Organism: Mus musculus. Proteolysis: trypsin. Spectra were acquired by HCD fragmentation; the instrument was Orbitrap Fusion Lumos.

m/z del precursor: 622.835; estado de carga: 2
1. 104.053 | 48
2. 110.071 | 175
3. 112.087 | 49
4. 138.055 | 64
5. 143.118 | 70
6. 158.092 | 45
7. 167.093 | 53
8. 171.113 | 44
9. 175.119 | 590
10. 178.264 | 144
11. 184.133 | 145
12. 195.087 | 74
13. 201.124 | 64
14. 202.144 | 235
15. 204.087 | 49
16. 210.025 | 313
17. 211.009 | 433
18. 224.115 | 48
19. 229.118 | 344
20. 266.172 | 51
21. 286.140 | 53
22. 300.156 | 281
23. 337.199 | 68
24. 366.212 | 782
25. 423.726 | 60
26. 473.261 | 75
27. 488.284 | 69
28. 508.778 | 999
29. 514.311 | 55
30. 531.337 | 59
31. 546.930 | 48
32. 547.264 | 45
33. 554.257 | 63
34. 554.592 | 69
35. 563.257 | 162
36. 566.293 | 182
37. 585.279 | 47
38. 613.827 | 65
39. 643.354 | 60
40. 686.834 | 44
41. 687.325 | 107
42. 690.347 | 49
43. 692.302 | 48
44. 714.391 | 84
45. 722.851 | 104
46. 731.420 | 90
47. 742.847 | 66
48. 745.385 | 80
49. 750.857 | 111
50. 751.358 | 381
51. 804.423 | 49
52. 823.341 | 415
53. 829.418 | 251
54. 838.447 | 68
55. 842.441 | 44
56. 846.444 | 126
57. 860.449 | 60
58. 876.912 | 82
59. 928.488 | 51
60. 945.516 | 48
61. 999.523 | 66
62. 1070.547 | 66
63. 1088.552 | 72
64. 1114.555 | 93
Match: IDAVDAETVRR
Conf.: very high
Modifications: none; Monoisotopic mass: 1243.6521 Da; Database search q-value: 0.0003; Protein: Mitochondrial-processing peptidase subunit beta (Pmpcb, Q9CXT8); Precursor neutral mass: 1243.655 Da
Explained peaks: y1 at 175.12; y4 at 531.34; y6 at 731.42; y6^2 at 366.21; y7 at 846.44; y7^2 at 423.73; y8 at 945.52; y8^2 at 473.26; y9^2 at 508.78; y10^2 at 566.29; b2 at 229.12; b3 at 300.16; b10 at 1070.55; y1-17 at 158.09; y4-17 at 514.31; y5-17 at 643.35; y6-17 at 714.39; y7-17 at 829.42; y8-17 at 928.49; y9-17 at 999.52; y10-17 at 1114.56; a2 at 201.12; precursor-18^2 at 613.83; int. AV-28 at 143.12; int. AV at 171.11; int. DAV at 286.14; imm(R-17) at 112.09